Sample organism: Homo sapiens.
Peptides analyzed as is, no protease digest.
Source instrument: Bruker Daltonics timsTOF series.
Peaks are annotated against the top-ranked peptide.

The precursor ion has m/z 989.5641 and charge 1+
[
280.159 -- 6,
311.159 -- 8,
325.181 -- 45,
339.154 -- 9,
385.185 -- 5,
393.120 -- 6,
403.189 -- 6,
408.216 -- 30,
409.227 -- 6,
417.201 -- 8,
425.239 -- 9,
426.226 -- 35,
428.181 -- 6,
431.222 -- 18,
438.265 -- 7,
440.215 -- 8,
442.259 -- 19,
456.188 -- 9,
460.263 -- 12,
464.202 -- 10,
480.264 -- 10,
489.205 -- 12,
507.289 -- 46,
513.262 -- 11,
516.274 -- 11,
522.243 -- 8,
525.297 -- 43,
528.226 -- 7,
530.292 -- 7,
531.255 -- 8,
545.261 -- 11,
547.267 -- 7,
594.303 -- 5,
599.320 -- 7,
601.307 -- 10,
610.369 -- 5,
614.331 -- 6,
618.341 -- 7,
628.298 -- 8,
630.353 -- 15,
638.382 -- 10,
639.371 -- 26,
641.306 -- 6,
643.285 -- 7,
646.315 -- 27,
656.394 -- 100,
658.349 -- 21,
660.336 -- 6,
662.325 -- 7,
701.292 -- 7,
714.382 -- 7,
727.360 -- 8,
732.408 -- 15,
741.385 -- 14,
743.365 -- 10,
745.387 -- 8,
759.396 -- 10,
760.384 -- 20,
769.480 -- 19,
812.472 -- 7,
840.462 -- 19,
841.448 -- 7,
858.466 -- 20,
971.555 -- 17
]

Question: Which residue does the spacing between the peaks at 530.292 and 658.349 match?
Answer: Gap 128.057: glutamine (Q), residue mass 128.059.

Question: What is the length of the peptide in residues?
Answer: It has 9 residues.

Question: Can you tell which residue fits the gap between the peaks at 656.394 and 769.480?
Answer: The gap equals 113.086 and corresponds to leucine or isoleucine (L/I), which has a residue mass of 113.084.

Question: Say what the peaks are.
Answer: 460.263 y4; 656.394 y6; 769.480 y7; 431.222 b4; 530.292 b5; 658.349 b6; 759.396 b7; 858.466 b8; 442.259 y4-H2O; 638.382 y6-H2O; 639.371 y6-NH3; 741.385 b7-H2O; 840.462 b8-H2O; 841.448 b8-NH3; 630.353 a6; 971.555 p-H2O; 325.181 internal PVQ; 426.226 internal PVQT; 438.265 internal LPVQ; 525.297 internal PVQTV

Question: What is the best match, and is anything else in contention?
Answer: GYLPVQTVL
Reliability: 99%

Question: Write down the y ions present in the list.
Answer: y4, y6 and y7.

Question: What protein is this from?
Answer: Dystrophin (DMD, P11532), residues 3393 to 3401; it is shared, with other genes numbering 1.

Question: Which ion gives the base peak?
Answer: The ion y6 gives the peak at m/z 656.394; it corresponds to the last 6 residues (PVQTVL), charge 1+.